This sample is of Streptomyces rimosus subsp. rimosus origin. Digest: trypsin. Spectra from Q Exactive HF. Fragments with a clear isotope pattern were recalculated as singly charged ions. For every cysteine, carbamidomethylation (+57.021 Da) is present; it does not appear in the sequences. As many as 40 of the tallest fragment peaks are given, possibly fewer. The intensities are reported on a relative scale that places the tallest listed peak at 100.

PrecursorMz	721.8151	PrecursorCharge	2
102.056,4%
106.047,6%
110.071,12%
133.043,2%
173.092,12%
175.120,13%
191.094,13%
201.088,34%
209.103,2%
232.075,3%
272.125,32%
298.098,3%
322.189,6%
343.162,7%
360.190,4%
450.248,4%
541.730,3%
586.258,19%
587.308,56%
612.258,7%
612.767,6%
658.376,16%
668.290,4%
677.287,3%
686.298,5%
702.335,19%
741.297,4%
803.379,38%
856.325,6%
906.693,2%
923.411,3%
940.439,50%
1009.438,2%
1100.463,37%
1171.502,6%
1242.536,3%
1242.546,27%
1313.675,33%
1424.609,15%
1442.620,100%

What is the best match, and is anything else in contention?
AEAACHTDHQFR
Conf.: very high, 99%

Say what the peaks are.
102.056 E immonium | 110.071 H immonium | 133.043 C(cam) immonium | 173.092 a2 | 175.120 y1 | 201.088 b2 | 232.075 int. AC | 272.125 b3 | 298.098 int. CH | 322.189 y2 | 343.162 b4 | 450.248 y3 | 541.730 y8-H2O++ | 586.258 y9++ | 587.308 y4 | 612.767 y10-H2O++ | 677.287 y11-H2O++ | 686.298 y11++ | 702.335 y5 | 741.297 b7 | 803.379 y6 | 856.325 b8 | 923.411 y7-NH3 | 940.439 y7 | 1100.463 y8 | 1171.502 y9 | 1242.546 y10 | 1442.620 prec

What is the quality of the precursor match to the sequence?
The m/z calculates to 721.8151, so the error is 0.0 ppm.